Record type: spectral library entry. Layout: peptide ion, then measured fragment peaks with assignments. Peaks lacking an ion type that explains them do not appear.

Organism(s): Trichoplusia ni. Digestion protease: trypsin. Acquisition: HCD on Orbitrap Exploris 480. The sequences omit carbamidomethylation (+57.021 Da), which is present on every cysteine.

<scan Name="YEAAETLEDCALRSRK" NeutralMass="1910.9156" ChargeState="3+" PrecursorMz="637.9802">
<productMz>129.102 130.086 136.076 143.082 147.113 201.087 265.118 272.124 293.113 364.150 445.753 503.266 567.788 624.332 674.853 730.859 739.375 774.894 801.408 801.902 810.412 865.931 866.428 874.934 890.501 1117.547</productMz>
<RelativeIntensity>13 6 85 4 8 4 51 3 46 15 20 5 9 9 27 8 27 35 5 11 100 6 7 21 3 3</RelativeIntensity>
<ann>"y1-H2O+" "y1-NH3+" "imm Y" "AA internal" "y1+" "EA internal" "a2+" "EAA internal" "b2+" "b3+" "y7++" "y8++" "y9++" "y10++" "y11++" "y12-NH3++" "y12++" "y13++" "y14-H2O++" "y14-NH3++" "y14++" "y15-H2O++" "y15-NH3++" "y15++" "y7+" "y9-NH3+"</ann>
</scan>
Estimated confidence: secure, 99%

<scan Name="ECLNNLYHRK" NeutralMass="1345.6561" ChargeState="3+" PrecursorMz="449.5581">
<productMz>129.102 130.086 136.076 147.113 272.069 302.172 303.215 342.177 407.222 415.735 440.272 464.244 472.757 529.296 603.336 716.420 830.467 927.481 944.509</productMz>
<RelativeIntensity>100 44 60 42 53 16 24 34 18 30 66 30 97 81 99 21 22 16 26</RelativeIntensity>
<ann>"y1-H2O+" "y1-NH3+" "imm Y" "y1+" "b2-H2O+" "y4++" "y2+" "LNN internal" "y6-NH3++" "y6++" "y3+" "y7-NH3++" "y7++" "y8++" "y4+" "y5+" "y6+" "y7-NH3+" "y7+"</ann>
</scan>
Estimated confidence: secure, 99%